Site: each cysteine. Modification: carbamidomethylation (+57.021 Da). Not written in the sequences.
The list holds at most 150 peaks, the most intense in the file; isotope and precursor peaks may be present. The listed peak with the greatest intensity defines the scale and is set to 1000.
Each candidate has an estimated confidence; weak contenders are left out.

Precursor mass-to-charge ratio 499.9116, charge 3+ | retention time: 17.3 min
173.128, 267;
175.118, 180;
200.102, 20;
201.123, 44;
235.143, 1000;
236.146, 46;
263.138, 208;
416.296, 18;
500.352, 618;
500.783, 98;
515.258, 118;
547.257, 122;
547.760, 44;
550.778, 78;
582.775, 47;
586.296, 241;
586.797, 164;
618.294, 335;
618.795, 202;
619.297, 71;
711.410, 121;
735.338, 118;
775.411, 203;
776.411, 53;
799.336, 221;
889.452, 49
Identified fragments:
175.118	y1+
416.296	y3+
775.411	y6+
889.452	y7+
547.257	y9++
582.775	y10++
618.294	y11++
263.138	b2+
711.410	y6-CH4SO+
515.258	y9-CH4SO++
550.778	y10-CH4SO++
586.296	y11-CH4SO++
235.143	a2+
200.102	AAG internal
236.146	a2+ isotope
547.760	y9++ isotope
586.797	y11-CH4SO++ isotope
618.795	y11++ isotope
619.297	y11++ 2nd isotope
776.411	y6+ isotope
Putative peptide: YVAAGM(ox)NPM(ox)DLKR, firm
Formula: C63H104N18O20S2; Theoretical neutral mass: 1496.7116 Da; Share of listed intensity explained: 71%; Cleavages seen: 7 of 12; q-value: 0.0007; Neutral mass: 1496.713 Da

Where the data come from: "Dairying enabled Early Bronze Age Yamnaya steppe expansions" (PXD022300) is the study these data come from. Experimental condition: organism: Homo sapiens; material: dental calculus (ancient). Protease: trypsin. Spectrometer: Q Exactive HF.